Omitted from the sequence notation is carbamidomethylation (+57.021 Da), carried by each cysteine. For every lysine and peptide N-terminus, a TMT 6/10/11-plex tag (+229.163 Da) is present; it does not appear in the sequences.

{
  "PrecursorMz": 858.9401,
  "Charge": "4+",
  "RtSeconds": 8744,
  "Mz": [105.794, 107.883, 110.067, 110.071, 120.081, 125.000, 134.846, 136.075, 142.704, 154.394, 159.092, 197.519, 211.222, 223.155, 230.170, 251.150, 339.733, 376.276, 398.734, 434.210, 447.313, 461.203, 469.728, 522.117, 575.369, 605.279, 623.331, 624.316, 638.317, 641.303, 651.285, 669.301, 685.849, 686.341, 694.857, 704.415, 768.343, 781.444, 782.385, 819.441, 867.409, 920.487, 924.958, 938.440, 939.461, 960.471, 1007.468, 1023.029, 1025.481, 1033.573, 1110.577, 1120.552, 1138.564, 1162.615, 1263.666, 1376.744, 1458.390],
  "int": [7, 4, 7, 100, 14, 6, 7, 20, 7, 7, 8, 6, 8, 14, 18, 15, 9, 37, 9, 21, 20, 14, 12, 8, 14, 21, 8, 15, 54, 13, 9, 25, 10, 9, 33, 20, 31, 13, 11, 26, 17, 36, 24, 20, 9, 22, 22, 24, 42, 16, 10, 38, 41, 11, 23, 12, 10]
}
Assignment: MDEYVASLHLPTFDAHLTELTDEQAK (confidence 99%)
Theoretical neutral mass: 3431.7325 Da | Matched intensity: 81% | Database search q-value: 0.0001 | Protein: S-adenosyl-L-homocysteine hydrolase NAD binding domain-containing protein (AHCYL2, A0ABI7WU73) | Location: 467-492 | Observed mass: 3431.731 Da
Peaks accounted for:
376.276 y1
447.313 y2
575.369 y3
704.415 y4
819.441 y5
920.487 y6
1033.573 y7
1162.615 y8
1263.666 y9
1376.744 y10
1023.029 y16^2
605.279 b3
768.343 b4
867.409 b5
938.440 b6
1025.481 b7
1138.564 b8
638.317 b9^2
694.857 b10^2
924.958 b14^2
960.471 b15^2
686.341 b16^3
623.331 y9-H2O^2
1007.468 b7-H2O
1120.552 b8-H2O
685.849 b10-H2O^2
1110.577 a8
223.155 internal LH-CO
251.150 internal LH
461.203 internal PTFD
669.301 internal PTFDAH
110.071 imm. H
120.081 imm. F
136.075 imm. Y
230.170 tag ion

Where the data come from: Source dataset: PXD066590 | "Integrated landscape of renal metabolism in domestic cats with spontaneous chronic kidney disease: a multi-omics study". The sample was sourced from Felis catus. Sample details: material: kidney medulla. Cleavage enzyme: trypsin. Data acquired on Orbitrap Fusion Lumos.